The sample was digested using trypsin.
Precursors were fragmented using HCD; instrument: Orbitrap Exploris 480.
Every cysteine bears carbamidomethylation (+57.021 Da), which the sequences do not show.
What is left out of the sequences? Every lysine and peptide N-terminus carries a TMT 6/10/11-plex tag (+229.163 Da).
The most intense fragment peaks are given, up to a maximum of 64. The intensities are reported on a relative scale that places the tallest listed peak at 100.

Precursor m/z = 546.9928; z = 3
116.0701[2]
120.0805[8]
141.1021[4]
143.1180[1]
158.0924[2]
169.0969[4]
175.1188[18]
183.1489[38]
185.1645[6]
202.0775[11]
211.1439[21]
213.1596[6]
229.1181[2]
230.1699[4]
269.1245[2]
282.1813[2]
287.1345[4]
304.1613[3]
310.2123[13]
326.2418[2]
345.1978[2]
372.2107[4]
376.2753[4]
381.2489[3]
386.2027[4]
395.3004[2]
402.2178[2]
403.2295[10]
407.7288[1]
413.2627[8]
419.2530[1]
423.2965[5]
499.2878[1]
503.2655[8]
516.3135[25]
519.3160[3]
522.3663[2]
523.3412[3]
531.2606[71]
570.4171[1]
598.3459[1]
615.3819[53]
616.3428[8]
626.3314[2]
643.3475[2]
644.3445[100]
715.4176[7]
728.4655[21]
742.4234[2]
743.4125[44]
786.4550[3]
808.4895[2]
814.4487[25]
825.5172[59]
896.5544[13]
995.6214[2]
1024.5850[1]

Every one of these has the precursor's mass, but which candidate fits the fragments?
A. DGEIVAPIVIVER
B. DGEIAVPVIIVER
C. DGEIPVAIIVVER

A, which is DGEIVAPIVIVER. The number of matched b and y ions is 17 for A, 13 for B and 11 for C.

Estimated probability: 99%
Fragment annotation: b4 = 644.3445, b3 = 531.2606, y7 = 825.5172, y5 = 615.3819, b5 = 743.4125, internal PI-CO = 183.1489, y4 = 516.3135, b6 = 814.4487, y6 = 728.4655, internal PI = 211.1439, y1 = 175.1188, internal PIV = 310.2123, y8 = 896.5544, y3 = 403.2295, y7^2 = 413.2627, a3 = 503.2655, a5 = 715.4176, internal IV = 213.1596, internal IV-CO = 185.1645, internal PIVI = 423.2965, internal AP = 169.0969, whole tag = 230.1699, y2-NH3 = 287.1345, y3-NH3 = 386.2027, internal AP-CO = 141.1021, y2 = 304.1613, internal IVAP = 381.2489, a6 = 786.4550, b2 = 402.2178, b1 = 345.1978, y9 = 995.6214, internal API = 282.1813, internal VE = 229.1181, y7-NH3 = 808.4895, y1-NH3 = 158.0924, internal PIVIV = 522.3663, b4-H2O = 626.3314, internal IVI = 326.2418, y4-NH3 = 499.2878, b8 = 1024.5850